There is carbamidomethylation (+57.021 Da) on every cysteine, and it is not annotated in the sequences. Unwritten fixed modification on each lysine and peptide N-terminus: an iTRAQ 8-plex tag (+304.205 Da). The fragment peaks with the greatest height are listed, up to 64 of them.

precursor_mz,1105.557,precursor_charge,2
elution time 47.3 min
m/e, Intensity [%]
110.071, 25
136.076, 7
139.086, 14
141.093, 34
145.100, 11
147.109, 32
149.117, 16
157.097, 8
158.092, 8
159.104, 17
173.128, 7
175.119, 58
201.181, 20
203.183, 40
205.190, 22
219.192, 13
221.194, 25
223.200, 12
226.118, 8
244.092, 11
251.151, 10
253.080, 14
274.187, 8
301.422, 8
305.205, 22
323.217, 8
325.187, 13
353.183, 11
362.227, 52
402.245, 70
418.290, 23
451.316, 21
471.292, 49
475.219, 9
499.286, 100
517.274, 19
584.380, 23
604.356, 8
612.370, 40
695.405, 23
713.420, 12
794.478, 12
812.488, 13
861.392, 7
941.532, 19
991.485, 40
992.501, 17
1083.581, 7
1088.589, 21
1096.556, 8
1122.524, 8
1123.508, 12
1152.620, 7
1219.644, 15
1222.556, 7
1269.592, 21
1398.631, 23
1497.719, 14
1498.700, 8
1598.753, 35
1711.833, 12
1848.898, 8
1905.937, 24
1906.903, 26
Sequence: GHITVEFMPTFEDQVR, 99%
PTMs: only the fixed ones; Explained intensity: 59%; Bonds covered: 12 of 15; Protein: Fasciclin-2 (C7M84_001105, A0A3R7QIP8); Protein positions: 399-414; Protein's organism: Penaeus vannamei; Neutral mass: 2209.099 Da; Termini: one end was not made by the enzyme; Stretches of unproven order: P9-E12
Annotated peaks:
| m/z | ion |
|---|---|
| 110.071 | H immonium |
| 158.092 | y_1-NH3 |
| 175.119 | y_1 |
| 244.092 | int(DQ) |
| 251.151 | int(HI) |
| 274.187 | y_2 |
| 362.227 | b_1 |
| 402.245 | y_3 |
| 471.292 | a_2 |
| 475.219 | int(PTFE) |
| 499.286 | b_2 |
| 517.274 | y_4 |
| 584.380 | a_3 |
| 612.370 | b_3 |
| 695.405 | b_4-H2O |
| 713.420 | b_4 |
| 794.478 | b_5-H2O |
| 812.488 | b_5 |
| 941.532 | b_6 |
| 991.485 | y_8 |
| 1088.589 | b_7 |
| 1096.556 | precursor-H2O²⁺ |
| 1122.524 | y_9 |
| 1219.644 | b_8 |
| 1269.592 | y_10 |
| 1398.631 | y_11 |
| 1497.719 | y_12 |
| 1598.753 | y_13 |
| 1711.833 | y_14 |
| 1848.898 | y_15 |

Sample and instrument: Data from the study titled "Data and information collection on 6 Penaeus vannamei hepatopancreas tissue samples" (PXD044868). Sample: Penaeus vannamei. Sample conditions: material: hepatopancreas; treatment: white spot syndrome virus infection; time: 12 h post infection. Protease used: trypsin. The measurements were made on Q Exactive HF.